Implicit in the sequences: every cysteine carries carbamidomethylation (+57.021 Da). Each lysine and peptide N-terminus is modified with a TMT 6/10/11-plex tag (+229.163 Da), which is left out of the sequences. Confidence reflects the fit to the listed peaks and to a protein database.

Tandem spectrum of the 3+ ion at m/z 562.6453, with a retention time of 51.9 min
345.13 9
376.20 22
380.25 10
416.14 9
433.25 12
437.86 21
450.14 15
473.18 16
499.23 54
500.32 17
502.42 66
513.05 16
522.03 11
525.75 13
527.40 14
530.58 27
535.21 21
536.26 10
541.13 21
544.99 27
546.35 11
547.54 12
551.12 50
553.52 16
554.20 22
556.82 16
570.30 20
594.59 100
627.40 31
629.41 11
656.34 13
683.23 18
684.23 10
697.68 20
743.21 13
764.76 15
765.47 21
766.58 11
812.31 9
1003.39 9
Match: TGLQNMELAPVQR
Probability: 99%
Calculated mass: 1684.9133 Da
Intensity explained: 42%
Measured neutral mass: 1684.914 Da
Stretches of unproven order: T1-Q4, P10-R13
Ion assignments:
- b9^2, 594.59
- b7^2, 502.42
- y4, 499.23
- b6^2, 437.86
- y5, 570.30
- y6 or b11-H2O^2, 683.23
- y4 13C, 500.32
- parent-H2O^3, 556.82
- b5, 743.21
- b4, 629.41
- b7, 1003.39
- y7, 812.31

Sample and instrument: Origin (species): Sus scrofa domesticus. Experimental condition: material: lung tissue; tmt mix: control and hydrogen sulfide inhalation lung samples; fraction: fraction 4. Proteins were subjected to digestion with trypsin. The instrument was Orbitrap Fusion Lumos, and the fragmentation method was CID. Fragment tolerance: 0.5 m/z.